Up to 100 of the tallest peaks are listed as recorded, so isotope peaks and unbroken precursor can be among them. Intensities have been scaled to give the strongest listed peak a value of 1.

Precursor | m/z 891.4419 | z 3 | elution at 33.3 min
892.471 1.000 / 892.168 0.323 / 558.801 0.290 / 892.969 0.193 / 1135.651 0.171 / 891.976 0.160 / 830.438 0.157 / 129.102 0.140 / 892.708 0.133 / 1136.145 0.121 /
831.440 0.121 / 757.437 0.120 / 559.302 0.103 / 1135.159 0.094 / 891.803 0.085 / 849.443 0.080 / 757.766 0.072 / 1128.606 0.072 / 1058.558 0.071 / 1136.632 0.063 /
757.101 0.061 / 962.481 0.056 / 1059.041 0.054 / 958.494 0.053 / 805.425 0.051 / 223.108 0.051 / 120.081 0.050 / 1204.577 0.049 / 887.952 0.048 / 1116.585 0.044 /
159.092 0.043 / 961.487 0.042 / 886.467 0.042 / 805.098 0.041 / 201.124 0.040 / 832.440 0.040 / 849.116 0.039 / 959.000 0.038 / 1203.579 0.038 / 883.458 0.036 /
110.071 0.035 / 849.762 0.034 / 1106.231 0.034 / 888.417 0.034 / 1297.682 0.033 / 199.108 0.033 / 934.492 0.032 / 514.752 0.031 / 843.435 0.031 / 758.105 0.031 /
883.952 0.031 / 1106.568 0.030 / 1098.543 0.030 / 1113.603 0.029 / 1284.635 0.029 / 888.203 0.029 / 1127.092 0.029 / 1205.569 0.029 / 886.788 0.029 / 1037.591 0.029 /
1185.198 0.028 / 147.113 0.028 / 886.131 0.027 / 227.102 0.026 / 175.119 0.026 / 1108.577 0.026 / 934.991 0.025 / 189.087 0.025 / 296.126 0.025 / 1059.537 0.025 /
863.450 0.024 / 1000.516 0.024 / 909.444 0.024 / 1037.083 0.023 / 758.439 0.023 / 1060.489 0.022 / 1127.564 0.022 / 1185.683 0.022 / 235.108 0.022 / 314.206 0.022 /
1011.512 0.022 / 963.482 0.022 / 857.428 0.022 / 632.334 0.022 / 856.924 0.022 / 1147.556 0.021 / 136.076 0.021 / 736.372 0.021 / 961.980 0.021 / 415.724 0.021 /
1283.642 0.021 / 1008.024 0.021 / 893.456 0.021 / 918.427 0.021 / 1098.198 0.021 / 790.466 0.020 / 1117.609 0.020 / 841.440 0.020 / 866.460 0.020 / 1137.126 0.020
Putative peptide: AKTWQHSSPLFWGGQMPTASELGR, probability 90%
Error: +2.7 ppm | Matched intensity: 12% | Precursor neutral mass: 2671.304 Da
Matched peaks: imm(H) 110.071, imm(F) 120.081, imm(W) 159.092, y1 175.119, y8(2+) 415.724, y6 632.334, y8 830.438, y8 M+1 831.440, y8 M+2 832.440, y9 961.487, y12 1203.579, y12 M+1 1204.577, b11 1283.642, b11 M+1 1284.635

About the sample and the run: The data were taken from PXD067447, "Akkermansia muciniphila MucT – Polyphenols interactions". The sample derives from Akkermansia muciniphila ATCC BAA-835. The sample: strain: MucT (ATCC BAA-835); material: cells; medium: basal medium; treatment: vehicle control; time: 21 h. enzyme=trypsin. How were the spectra acquired? On Orbitrap Exploris 480, using HCD.